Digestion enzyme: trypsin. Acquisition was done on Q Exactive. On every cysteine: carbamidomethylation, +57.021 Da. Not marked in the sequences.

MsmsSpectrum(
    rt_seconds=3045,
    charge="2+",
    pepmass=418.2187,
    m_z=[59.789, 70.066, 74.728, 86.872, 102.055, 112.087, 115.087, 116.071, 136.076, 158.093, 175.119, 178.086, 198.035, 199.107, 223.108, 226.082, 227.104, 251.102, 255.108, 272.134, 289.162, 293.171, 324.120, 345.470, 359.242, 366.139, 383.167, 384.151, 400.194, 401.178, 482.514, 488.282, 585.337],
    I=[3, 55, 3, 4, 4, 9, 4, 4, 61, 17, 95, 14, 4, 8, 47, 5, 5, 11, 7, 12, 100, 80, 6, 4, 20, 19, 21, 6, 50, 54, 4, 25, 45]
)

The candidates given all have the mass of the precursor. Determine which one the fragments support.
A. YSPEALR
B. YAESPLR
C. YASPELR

YSPEALR, candidate A. The counts of b and y ions that match are 6 for A, 1 for B and 1 for C.

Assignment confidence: 0.95
Fragment ions: 70.066 imm P, 102.055 imm E, 112.087 imm R-NH3, 136.076 imm Y, 158.093 y1-NH3, 175.119 y1, 199.107 int. PE-CO, 223.108 a2, 227.104 int. PE, 251.102 b2, 293.171 y5++, 359.242 y3, 488.282 y4, 585.337 y5